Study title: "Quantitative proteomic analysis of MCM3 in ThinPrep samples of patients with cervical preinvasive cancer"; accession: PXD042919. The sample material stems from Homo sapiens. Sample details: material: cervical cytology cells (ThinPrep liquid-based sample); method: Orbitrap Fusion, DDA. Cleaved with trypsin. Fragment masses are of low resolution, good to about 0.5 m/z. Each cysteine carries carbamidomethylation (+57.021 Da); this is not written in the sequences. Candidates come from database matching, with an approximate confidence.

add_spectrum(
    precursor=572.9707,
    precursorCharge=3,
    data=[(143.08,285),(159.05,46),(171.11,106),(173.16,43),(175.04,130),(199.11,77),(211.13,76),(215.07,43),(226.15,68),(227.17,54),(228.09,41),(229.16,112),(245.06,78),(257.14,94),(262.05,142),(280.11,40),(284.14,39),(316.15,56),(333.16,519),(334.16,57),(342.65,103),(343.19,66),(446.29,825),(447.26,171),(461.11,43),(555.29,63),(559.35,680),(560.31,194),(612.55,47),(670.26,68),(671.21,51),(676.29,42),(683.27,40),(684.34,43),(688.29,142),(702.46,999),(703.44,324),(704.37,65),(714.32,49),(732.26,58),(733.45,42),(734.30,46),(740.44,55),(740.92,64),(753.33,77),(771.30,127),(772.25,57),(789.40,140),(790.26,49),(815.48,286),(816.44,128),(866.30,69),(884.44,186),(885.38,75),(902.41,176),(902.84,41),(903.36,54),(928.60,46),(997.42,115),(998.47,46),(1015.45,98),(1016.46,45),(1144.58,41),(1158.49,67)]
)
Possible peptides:
- GLGTDEDTLIE[Methyl]ILASR | 90%
PTMs: methylation on E11
Precursor mass error: -2.3 ppm
Share of listed intensity explained: 77%
Source protein: Annexin A1 (ANXA1, P04083)
Observed mass: 1715.890 Da
Matched peaks:
- 175.04: y1 +R
- 262.05: y2 +S
- 333.16: y3 +A
- 446.29: y4 +L
- 559.35: y5 +I
- 702.46: y6 +E[Methyl]
- 815.48: y7 +I
- 928.60: y8 +L
- 1144.58: y10 +DT
- 171.11: b2 +GL
- 688.29: b7
- 789.40: b8 +T
- 902.41: b9 +L
- 1015.45: b10 +I
- 1158.49: b11 +E[Methyl]
- 316.15: y3-NH3
- 555.29: b6-H2O
- 670.26: b7-H2O
- 771.30: b8-H2O
- 884.44: b9-H2O
- 997.42: b10-H2O
- 143.08: a2
- 447.26: y4 isotope
- 560.31: y5 isotope
- 703.44: y6 isotope
- 772.25: b8-H2O isotope
- 790.26: b8 isotope
- 816.44: y7 isotope
- 885.38: b9-H2O isotope
- 998.47: b10-H2O isotope
- 1016.46: b10 isotope